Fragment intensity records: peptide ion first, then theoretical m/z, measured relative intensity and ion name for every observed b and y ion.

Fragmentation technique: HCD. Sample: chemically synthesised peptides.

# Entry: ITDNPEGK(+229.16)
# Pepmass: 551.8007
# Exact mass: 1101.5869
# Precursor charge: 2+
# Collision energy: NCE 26
215.139 | 180 b2+
330.200 | 630 y4++
376.276 | 100 y1+
387.221 | 200 y5++
433.297 | 280 y2+
444.209 | 320 b4+
444.735 | 30 y6++
495.259 | 90 y7++
541.262 | 20 b5+
562.340 | 140 y3+
659.393 | 1000 y4+
670.304 | 50 b6+
773.435 | 100 y5+
888.462 | 180 y6+
989.510 | 20 y7+

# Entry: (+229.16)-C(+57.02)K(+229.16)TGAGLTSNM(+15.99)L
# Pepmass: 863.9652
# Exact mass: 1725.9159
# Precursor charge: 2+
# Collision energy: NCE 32
279.137 | 150 y2+
390.201 | 60 b1+
393.180 | 70 y3+
480.212 | 30 y4+
517.297 | 100 b6++
573.839 | 250 b7++
581.260 | 40 y5+
624.363 | 410 b8++
667.879 | 290 b9++
724.900 | 1000 b10++
747.459 | 40 b2+
798.418 | 410 b11++
848.506 | 50 b3+
905.528 | 40 b4+
976.565 | 100 b5+
1033.586 | 80 b6+
1146.671 | 160 b7+
1247.718 | 90 b8+
1334.750 | 40 b9+
1448.793 | 30 b10+

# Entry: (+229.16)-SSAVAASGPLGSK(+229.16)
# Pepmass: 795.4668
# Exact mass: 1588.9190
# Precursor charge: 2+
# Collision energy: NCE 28
317.202 | 290 b1+
376.276 | 380 y1+
404.234 | 330 b2+
463.308 | 240 y2+
475.271 | 870 b3+
520.329 | 630 y3+
574.340 | 1000 b4+
633.413 | 70 y4+
645.377 | 840 b5+
716.414 | 690 b6+
730.466 | 470 y5+
787.488 | 690 y6+
803.446 | 380 b7+
860.468 | 330 b8+
874.520 | 730 y7+
945.557 | 580 y8+
957.520 | 30 b9+
1016.594 | 660 y9+
1070.604 | 160 b10+
1115.662 | 260 y10+
1127.626 | 80 b11+
1186.699 | 140 y11+
1214.658 | 80 b12+
1273.731 | 150 y12+

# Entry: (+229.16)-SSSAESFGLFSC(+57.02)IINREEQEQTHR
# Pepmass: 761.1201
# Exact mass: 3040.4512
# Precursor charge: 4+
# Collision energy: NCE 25
562.303 | 108 b4+
600.620 | 54 y14+++
606.789 | 27 y9++
649.643 | 216 y15+++
663.811 | 81 y10++
687.337 | 81 y16+++
691.346 | 216 b5+
706.345 | 135 y17+++
720.353 | 189 y11++
755.367 | 108 y18+++
776.895 | 135 y12++
778.378 | 297 b6+
784.378 | 81 y19+++
798.385 | 27 y6+
856.910 | 324 y13++
900.426 | 838 y14++
925.446 | 108 b7+
973.961 | 1000 y15++
982.468 | 541 b8+
1030.503 | 189 y16++
1059.013 | 595 y17++
1095.552 | 243 b9+
1122.544 | 27 b18++
1132.547 | 81 y18++
1176.063 | 54 y19++

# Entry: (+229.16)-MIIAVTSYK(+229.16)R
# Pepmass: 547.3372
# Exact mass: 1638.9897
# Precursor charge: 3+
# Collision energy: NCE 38
175.119 | 640 y1+
266.692 | 40 y2++
348.224 | 50 y3++
361.211 | 550 b1+
391.740 | 100 y4++
442.264 | 70 y5++
474.295 | 700 b2+
491.798 | 90 y6++
527.316 | 240 y7++
583.858 | 430 y8++
587.379 | 610 b3+
640.400 | 570 y9++
658.416 | 1000 b4+
695.440 | 50 y3+
733.446 | 410 b9++
757.484 | 280 b5+
782.472 | 80 y4+
858.532 | 70 b6+
883.520 | 170 y5+
982.588 | 80 y6+
1053.625 | 220 y7+
1166.709 | 90 y8+
1279.794 | 30 y9+